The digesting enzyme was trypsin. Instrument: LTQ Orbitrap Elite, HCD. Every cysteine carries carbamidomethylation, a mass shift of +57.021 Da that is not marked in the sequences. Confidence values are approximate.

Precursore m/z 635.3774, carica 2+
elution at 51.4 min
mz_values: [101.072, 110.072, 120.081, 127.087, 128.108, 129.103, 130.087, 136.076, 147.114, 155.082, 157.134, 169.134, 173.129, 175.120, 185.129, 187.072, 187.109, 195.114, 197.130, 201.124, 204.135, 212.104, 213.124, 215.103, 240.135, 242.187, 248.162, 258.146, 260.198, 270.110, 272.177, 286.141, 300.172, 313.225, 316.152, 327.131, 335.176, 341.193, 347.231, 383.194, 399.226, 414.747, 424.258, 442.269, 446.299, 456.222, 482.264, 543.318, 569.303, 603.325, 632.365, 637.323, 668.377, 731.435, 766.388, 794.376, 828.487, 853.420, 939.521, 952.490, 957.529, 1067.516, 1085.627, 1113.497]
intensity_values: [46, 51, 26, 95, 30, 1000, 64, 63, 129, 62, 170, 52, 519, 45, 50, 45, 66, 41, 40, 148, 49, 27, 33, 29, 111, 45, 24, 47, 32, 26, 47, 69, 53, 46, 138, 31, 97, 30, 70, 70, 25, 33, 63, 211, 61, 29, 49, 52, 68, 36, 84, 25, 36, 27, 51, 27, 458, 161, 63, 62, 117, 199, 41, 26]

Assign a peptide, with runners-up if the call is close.
1. ALKEPVGEVSLK (prob. 99%)

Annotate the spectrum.
y1-H2O at 129.103; y1-NH3 at 130.087; y1 at 147.114; a2 at 157.134; b2 at 185.129; y2-H2O at 242.187; y2 at 260.198; internal VGE at 286.141; b3 at 313.225; y3 at 347.231; internal EPVG at 383.194; y8++ at 414.747; b4-H2O at 424.258; b4 at 442.269; y4 at 446.299; internal PVGEV at 482.264; y10++ at 543.318; y6 at 632.365; y7 at 731.435; y8 at 828.487; y9-H2O at 939.521; y9 at 957.529; y10 at 1085.627
Looks chimeric with: TVDVSYNNISR (2+, m/z 634.32): y1 at 175.120; b2 at 201.124; b3 at 316.152; y5 at 603.325; y6 at 766.388; y7 at 853.420; y8 at 952.490; y9 at 1067.516